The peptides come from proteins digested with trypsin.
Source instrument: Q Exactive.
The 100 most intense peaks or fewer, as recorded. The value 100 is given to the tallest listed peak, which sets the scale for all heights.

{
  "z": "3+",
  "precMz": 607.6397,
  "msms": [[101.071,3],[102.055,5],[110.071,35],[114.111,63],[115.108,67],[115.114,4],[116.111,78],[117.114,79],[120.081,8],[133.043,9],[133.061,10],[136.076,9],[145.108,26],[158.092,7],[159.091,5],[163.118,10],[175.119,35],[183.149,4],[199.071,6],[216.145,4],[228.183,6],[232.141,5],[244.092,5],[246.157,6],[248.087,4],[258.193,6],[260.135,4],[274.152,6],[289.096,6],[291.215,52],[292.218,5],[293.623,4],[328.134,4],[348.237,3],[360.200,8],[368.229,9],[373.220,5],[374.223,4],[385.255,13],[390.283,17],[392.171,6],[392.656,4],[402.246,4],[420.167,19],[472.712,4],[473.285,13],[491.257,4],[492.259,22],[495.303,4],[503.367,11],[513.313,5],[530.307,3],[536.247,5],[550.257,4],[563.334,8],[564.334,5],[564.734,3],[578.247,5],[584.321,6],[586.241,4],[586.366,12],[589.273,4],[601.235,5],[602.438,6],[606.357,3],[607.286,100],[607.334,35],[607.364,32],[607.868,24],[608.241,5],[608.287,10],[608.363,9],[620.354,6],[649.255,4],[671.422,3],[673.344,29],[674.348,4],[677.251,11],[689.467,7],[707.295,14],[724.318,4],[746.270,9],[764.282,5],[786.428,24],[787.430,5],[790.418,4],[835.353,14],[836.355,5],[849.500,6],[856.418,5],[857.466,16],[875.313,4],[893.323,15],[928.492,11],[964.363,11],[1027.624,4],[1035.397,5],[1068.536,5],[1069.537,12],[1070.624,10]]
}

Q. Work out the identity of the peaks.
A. 117.114 -> tag reporter; 116.111 -> tag reporter; 115.108 -> tag reporter; 114.111 -> tag reporter; 291.215 -> y1; 110.071 -> immonium H; 145.108 -> intact tag; 390.283 -> y2; 707.295 -> b4; 835.353 -> b5; 503.367 -> y3; 133.043 -> immonium C(cam); 689.467 -> y5; 849.500 -> y6; 602.438 -> y4; 392.171 -> b2; 578.247 -> b3; 102.055 -> immonium E; 292.218 -> y1 iso1; 232.141 -> b1; 601.235 -> b8-H2O++; 159.091 -> immonium W; 836.355 -> b5 iso1; 550.257 -> a3; 115.114 -> tag reporter; 101.071 -> immonium Q

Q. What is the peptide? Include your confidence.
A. [iTRAQ4plex]-SC[Carbamidomethyl]WEQHC[Carbamidomethyl]SVLVK[iTRAQ4plex]
P(correct): 0.99

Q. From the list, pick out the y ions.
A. y1, y2, y3, y4, y5 and y6.

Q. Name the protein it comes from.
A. E3 ubiquitin-protein ligase ARIH2 (Arih2, Q9Z1K6), residues 162 to 173.

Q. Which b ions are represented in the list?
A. b1, b2, b3, b4 and b5.

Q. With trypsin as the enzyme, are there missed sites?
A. No missed cleavages.